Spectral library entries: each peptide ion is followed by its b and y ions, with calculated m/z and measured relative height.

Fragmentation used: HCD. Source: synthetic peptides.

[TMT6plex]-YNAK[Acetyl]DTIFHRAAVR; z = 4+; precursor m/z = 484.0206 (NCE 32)
175.119	6	y1
286.685	2	y5(2+)
355.214	4	y6(2+)
357.545	1	y9(3+)
393.234	7	b1
416.262	2	y4
428.749	20	y7(2+)
452.590	5	y11(3+)
476.269	2	y12(3+)
482.750	1	b6(2+)
485.291	14	y8(2+)
507.276	17	b2
535.815	44	y9(2+)
578.314	21	b3
593.328	100	y10(2+)
678.381	15	y11(2+)
713.899	1	y12(2+)
748.419	3	b4
863.446	2	b5

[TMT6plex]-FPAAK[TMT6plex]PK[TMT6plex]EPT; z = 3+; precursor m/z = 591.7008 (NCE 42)
120.066	3	y1
217.118	14	y2
377.239	88	b1
474.291	6	b2
487.315	20	b5(2+)
545.328	17	b3
579.368	6	y6(2+)
614.887	8	y7(2+)
616.366	18	b4
650.405	11	y8(2+)
698.932	71	y9(2+)
703.419	6	y4
714.471	1	b7(2+)
778.992	4	b8(2+)
800.472	100	y5
973.624	5	b5
1157.729	3	y6

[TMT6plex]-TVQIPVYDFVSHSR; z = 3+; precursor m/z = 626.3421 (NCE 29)
175.119	6	y1
243.625	2	y4(2+)
262.151	2	y2
293.159	2	y5(2+)
366.693	5	y6(2+)
399.210	3	y3
424.206	3	y7(2+)
430.286	13	b2
486.242	21	y4
505.738	22	y8(2+)
558.345	67	b3
585.310	18	y5
603.799	49	y10(2+)
671.429	100	b4
732.379	18	y6
847.406	36	y7
867.550	24	b6
1010.469	50	y8
1030.613	2	b7
1109.537	12	y9
1145.640	6	b8
1206.590	35	y10

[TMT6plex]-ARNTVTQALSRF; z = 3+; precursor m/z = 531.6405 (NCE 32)
166.086	15	y1
229.158	15	b2(2+)
286.179	8	b3(2+)
336.703	16	b4(2+)
386.237	13	b5(2+)
409.219	13	y3
411.727	5	y7(2+)
436.761	17	b6(2+)
500.790	51	b7(2+)
522.303	48	y4
536.309	100	b8(2+)
592.851	56	b9(2+)
593.341	84	y5
636.367	33	b10(2+)
721.399	38	y6
771.467	6	b5
822.447	84	y7
872.515	3	b6
921.515	9	y8
1022.563	9	y9
1071.611	4	b8
1136.606	4	y10

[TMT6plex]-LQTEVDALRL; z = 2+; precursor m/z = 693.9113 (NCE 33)
132.102	4	y1
288.203	5	y2
343.254	36	b1
401.287	2	y3
471.313	17	b2
472.324	100	y4
587.351	4	y5
628.364	90	b9(2+)
686.420	16	y6
701.403	25	b4
800.472	8	b5
815.462	4	y7
915.498	56	b6
916.510	22	y8
986.536	16	b7
1044.568	15	y9
1099.620	7	b8

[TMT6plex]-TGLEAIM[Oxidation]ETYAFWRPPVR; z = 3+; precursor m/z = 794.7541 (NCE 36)
175.119	100	y1
331.218	18	b1
388.239	12	b2
405.740	6	y6(2+)
468.293	88	y4
479.275	6	y7(2+)
501.323	18	b3
596.325	18	y9(2+)
630.366	53	b4
646.849	35	y10(2+)
701.403	88	b5
711.370	6	y11(2+)
810.473	18	y6
814.487	59	b6
957.542	12	y7
961.523	6	b7
1028.579	12	y8
1104.572	12	b17(2+)
1191.642	6	y9

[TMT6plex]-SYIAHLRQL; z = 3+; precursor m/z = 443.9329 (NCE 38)
132.102	7	y1
260.160	4	y2
317.202	35	b1
333.706	13	y5(2+)
401.226	5	b5(2+)
416.262	30	y3
480.266	100	b2
529.346	60	y4
535.819	4	b7(2+)
593.350	45	b3
664.387	32	b4
666.405	31	y5
737.442	19	y6
850.526	2	y7

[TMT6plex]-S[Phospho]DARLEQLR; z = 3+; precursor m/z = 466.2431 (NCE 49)
175.119	100	y1
288.203	14	y2
370.171	6	b4(2+)
397.169	6	b1
407.748	2	y6(2+)
416.262	27	y3
443.267	38	y7(2+)
512.195	12	b2
545.304	34	y4
583.233	2	b3
658.388	33	y5